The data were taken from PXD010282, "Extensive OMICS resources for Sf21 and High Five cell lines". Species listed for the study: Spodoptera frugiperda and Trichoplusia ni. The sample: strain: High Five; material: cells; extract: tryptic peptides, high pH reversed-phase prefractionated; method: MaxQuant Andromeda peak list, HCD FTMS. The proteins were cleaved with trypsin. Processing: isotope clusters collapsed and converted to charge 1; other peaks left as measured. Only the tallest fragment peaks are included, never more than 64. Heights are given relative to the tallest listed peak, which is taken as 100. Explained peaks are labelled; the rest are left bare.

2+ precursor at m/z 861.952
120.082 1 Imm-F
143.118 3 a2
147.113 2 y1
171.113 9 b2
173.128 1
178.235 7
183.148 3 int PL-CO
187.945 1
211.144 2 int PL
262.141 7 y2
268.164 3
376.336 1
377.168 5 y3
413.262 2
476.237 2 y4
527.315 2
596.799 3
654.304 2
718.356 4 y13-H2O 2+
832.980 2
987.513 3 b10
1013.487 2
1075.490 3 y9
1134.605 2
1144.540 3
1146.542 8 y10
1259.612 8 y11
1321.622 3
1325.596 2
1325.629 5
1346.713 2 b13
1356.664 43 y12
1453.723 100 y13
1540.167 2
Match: GLVPPLATTDFIVDDK, carrying a sodium ion in place of a proton (+21.982 Da) at an undetermined site, 0.90
Protein match: Protein transport protein Sec24C isoform X1 (LOC113498362, A0A7E5W0N1) | Protein positions: 588-603 | Species: Trichoplusia ni | Measured neutral mass: 1721.889 Da